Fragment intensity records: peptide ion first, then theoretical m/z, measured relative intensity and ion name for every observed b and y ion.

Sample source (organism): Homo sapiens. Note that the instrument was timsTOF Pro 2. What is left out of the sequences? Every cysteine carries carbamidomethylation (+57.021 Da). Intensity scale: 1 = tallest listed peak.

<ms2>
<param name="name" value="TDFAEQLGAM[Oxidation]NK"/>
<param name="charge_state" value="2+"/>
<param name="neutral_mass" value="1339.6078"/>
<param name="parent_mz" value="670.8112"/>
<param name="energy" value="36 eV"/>
<mz>435.187 479.228 536.250 649.334 692.289 777.392 906.435 977.472</mz>
<abundance>0.548 0.726 0.798 0.738 0.417 1.000 0.893 0.881</abundance>
<assignment>"b4" "y4" "y5" "y6" "b6" "y7" "y8" "y9"</assignment>
</ms2>

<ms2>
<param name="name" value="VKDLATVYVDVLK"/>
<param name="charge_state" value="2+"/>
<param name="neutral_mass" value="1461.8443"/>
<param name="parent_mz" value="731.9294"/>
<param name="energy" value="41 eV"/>
<mz>260.197 343.198 359.265 456.282 474.292 527.319 573.361 628.366 736.424 835.492 890.498 936.540 1007.577 1104.594 1120.661 1203.662 1235.688 1363.783</mz>
<abundance>0.660 0.608 0.876 0.516 1.000 0.495 0.247 0.680 0.680 0.505 0.423 0.464 0.516 0.536 0.361 0.567 0.897 0.227</abundance>
<assignment>"y2" "b3" "y3" "b4" "y4" "b5" "y5" "b6" "y6" "y7" "b8" "y8" "y9" "b10" "y10" "b11" "y11" "y12"</assignment>
</ms2>

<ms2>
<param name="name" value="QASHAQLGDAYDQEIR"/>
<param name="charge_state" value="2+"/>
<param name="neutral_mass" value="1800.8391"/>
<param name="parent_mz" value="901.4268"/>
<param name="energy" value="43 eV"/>
<mz>495.231 623.290 660.331 894.432 1066.480 1257.549 1307.623</mz>
<abundance>0.440 1.000 0.470 0.567 0.284 0.410 0.291</abundance>
<assignment>"b5" "b6" "y5" "y7" "y9" "b12" "y11"</assignment>
</ms2>

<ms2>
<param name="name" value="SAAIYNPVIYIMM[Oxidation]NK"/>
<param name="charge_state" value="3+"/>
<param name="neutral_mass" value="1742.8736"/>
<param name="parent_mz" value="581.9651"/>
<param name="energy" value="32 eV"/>
<mz>261.156 343.198 506.261 539.232 562.796 620.304 652.316 717.357 793.409 815.379 816.425 928.463 929.509 1027.531 1124.584</mz>
<abundance>0.591 0.557 0.435 0.626 0.261 0.365 0.644 0.713 0.478 1.000 0.530 0.539 0.078 0.156 0.557</abundance>
<assignment>"y2" "b4" "b5" "y4" "y9 2+" "b6" "y5" "b7" "y13 2+" "y6" "b8" "y7" "b9" "y8" "y9"</assignment>
</ms2>

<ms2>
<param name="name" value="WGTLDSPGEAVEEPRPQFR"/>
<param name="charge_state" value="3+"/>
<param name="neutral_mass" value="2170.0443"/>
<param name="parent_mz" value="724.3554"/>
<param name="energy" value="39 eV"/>
<mz>345.156 400.730 529.773 547.299 573.267 579.307 614.825 679.347 707.857 756.384 757.352 799.900 800.453 857.413 913.955 929.495 964.479 992.990 1058.538</mz>
<abundance>0.267 1.000 0.414 0.281 0.329 0.595 0.457 0.214 0.262 0.390 0.319 0.390 0.590 0.533 0.300 0.295 0.543 0.386 0.338</abundance>
<assignment>"b3" "y6 2+" "y8 2+" "y4" "b5" "y9 2+" "y10 2+" "y11 2+" "y12 2+" "y13 2+" "b7" "y14 2+" "y6" "y15 2+" "y16 2+" "y7" "y17 2+" "y18 2+" "y8"</assignment>
</ms2>

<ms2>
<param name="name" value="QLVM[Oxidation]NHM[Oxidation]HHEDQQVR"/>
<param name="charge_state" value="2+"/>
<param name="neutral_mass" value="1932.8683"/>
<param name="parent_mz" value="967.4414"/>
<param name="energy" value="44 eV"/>
<mz>530.305 739.356 886.391 911.433 1048.492 1446.629</mz>
<abundance>0.529 0.279 0.647 0.434 0.309 1.000</abundance>
<assignment>"y4" "b6" "b7" "y7" "y8" "y11"</assignment>
</ms2>

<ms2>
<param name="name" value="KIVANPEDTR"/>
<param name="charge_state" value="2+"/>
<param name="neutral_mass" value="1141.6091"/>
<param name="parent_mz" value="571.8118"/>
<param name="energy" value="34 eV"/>
<mz>276.167 391.194 412.292 526.335 617.289 623.388 731.332 802.369 867.457 901.437 968.505 1014.521</mz>
<abundance>0.547 0.358 0.371 0.132 0.403 0.415 0.566 0.698 0.547 1.000 0.271 0.239</abundance>
<assignment>"y2" "y3" "b4" "b5" "y5" "b6" "y6" "y7" "b8" "y8" "b9" "y9"</assignment>
</ms2>